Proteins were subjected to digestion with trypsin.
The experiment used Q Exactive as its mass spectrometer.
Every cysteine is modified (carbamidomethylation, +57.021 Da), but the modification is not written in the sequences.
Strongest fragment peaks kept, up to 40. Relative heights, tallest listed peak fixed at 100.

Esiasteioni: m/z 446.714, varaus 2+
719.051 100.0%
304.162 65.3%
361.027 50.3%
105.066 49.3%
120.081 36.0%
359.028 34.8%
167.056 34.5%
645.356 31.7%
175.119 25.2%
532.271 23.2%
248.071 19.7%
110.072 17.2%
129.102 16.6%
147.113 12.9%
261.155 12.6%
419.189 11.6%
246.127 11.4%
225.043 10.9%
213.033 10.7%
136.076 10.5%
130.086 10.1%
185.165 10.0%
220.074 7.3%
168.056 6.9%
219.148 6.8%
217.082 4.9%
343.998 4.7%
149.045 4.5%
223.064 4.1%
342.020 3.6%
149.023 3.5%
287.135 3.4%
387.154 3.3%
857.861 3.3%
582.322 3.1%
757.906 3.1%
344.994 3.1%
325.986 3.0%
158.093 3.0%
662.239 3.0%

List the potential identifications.
SCILDER [very high, 99%]

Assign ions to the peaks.
175.119 = y1, 304.162 = y2, 419.189 = y3, 532.271 = y4, 645.356 = y5, 248.071 = b2, 158.093 = y1-NH3, 287.135 = y2-NH3, 220.074 = a2

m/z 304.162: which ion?
The m/z 304.162 peak is y2, meaning the last 2 residues (ER), charge 1+.

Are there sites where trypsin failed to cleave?
No, none.